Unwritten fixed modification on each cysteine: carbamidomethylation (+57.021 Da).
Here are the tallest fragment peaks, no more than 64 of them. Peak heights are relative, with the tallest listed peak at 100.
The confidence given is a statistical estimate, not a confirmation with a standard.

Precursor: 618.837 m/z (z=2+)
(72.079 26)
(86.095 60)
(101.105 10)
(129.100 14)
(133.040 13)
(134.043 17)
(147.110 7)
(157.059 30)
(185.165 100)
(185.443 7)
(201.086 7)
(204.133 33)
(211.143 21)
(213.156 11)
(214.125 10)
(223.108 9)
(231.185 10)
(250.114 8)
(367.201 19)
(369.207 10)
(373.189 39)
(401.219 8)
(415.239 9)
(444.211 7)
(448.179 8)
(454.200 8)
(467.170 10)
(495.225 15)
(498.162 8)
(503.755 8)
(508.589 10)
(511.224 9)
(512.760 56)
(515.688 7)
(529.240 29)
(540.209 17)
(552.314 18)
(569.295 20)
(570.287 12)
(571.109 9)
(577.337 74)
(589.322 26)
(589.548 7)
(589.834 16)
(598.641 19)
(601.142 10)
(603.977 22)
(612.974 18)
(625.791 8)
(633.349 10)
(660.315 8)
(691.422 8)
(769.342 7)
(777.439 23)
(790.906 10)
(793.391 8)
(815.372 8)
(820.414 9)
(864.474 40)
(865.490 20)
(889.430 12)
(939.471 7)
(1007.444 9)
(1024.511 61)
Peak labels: 72.079 Imm-V; 86.095 Imm-L/I; 129.100 y1-H2O; 185.165 a2; 204.133 y2; 211.143 IP internal; 213.156 b2; 367.201 y3; 373.189 b3; 503.755 y9-H2O++; 512.760 y9++; 529.240 b5-H2O; 569.295 y10++; 577.337 y5; 777.439 y7; 864.474 y8; 1024.511 y9
Candidate: VLCSSIPIYGK (0.65) / VICSSIPIYGK (0.30)

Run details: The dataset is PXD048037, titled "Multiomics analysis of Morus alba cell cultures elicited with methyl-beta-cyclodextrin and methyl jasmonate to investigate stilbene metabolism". The biological source of the sample is Morus alba. Recorded for this sample: material: suspension culture cells; extract: total protein, phenol extraction, tryptic digest. Digest: trypsin. Precursors were fragmented using CID; instrument: 6550 iFunnel Q-TOF LC/MS.